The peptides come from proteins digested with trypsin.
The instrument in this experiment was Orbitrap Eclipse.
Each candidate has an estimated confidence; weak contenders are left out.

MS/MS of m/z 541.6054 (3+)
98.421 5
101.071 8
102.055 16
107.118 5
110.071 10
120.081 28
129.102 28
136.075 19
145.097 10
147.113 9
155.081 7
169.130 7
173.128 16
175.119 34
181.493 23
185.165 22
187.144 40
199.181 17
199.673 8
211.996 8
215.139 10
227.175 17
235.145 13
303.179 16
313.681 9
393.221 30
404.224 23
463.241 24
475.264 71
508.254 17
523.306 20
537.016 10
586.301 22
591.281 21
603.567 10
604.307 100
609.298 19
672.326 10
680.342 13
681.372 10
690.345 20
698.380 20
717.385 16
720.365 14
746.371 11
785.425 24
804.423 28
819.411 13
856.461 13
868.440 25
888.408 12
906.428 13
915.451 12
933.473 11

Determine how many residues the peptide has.
Length: 14 residues.

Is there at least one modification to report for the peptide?
No.

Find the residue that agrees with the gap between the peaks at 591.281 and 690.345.
That is a gap of 99.064, so it matches valine (V) (residue mass 99.068).

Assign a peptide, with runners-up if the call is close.
1. FDKEAVESLEATQR	firm

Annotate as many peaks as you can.
175.119 -> y1, 303.179 -> y2, 404.224 -> y3, 475.264 -> y4, 604.307 -> y5, 717.385 -> y6, 804.423 -> y7, 933.473 -> y8, 591.281 -> b5, 690.345 -> b6, 906.428 -> b8, 586.301 -> y5-H2O, 915.451 -> y8-H2O, 508.254 -> y9-NH3++, 672.326 -> b6-H2O, 888.408 -> b8-H2O, 101.071 -> immonium Q, 102.055 -> immonium E, 120.081 -> immonium F

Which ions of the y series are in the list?
y1, y2, y3, y4, y5, y6, y7 and y8.

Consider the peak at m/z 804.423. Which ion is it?
The peak at m/z 804.423 is y7: the last 7 residues (SLEATQR), charge 1+.

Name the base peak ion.
m/z 604.307 is due to y5, that is, the last 5 residues (EATQR), charge 1+.

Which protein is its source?
NADPH-glutathione reductase (TGME49_219130, S8G8P1), residues 337 to 350.